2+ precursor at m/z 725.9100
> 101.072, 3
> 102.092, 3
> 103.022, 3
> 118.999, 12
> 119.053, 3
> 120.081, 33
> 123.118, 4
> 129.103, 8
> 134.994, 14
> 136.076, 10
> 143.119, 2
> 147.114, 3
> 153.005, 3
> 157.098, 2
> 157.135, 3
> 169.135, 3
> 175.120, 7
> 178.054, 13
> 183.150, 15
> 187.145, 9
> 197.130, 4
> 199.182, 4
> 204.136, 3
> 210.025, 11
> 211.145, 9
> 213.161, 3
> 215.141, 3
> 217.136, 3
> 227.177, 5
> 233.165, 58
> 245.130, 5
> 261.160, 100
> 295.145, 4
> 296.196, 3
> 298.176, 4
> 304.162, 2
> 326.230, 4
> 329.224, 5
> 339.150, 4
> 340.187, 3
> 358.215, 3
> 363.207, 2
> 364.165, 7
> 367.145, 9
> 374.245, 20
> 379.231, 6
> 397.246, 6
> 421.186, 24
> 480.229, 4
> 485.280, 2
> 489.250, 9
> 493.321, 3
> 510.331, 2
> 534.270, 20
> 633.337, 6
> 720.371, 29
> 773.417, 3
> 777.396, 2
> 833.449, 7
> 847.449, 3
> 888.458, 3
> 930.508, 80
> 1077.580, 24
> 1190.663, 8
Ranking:
1) FLIFPISVIGC(+57.02)GK: very strong, 99%
Calculated monoisotopic mass: 1449.8054 Da; Explained intensity: 72%; Backbone bonds with an ion: 11 of 12; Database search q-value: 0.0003; Protein match: tRNA ligase (TRL1, P09880); Protein's organism: Saccharomyces cerevisiae; Neutral mass: 1449.805 Da
Assigned peaks: imm(F) = 120.081 | y(1)-H2O = 129.103 | y(1) = 147.114 | int. PI-CO = 183.150 | int. LI-CO = 199.182 | y(2) = 204.136 | int. PI = 211.145 | int. VI = 213.161 | int. FP-CO = 217.136 | int. LI = 227.177 | a(2) = 233.165 | int. FP = 245.130 | b(2) = 261.160 | int. PIS = 298.176 | int. IFP = 358.215 | y(3) = 364.165 | b(3) = 374.245 | int. PISV = 397.246 | y(4) = 421.186 | int. PISVI = 510.331 | y(5) = 534.270 | y(6) = 633.337 | y(7) = 720.371 | y(8) = 833.449 | y(9) = 930.508 | y(10) = 1077.580 | y(11) = 1190.663

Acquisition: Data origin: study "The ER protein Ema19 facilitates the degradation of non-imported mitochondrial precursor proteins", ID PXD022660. Species in the dataset: Chlamydomonas reinhardtii and Saccharomyces cerevisiae. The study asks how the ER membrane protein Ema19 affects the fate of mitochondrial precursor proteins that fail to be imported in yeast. Experimental condition: material: cell lysate; medium: full medium with 2% glucose; extract: GFP-Trap co-immunoprecipitation, on-bead tryptic digest. Digestion was done with trypsin. The instrument used was Q Exactive HF. The software merged each recognised isotope cluster into one peak at charge 1.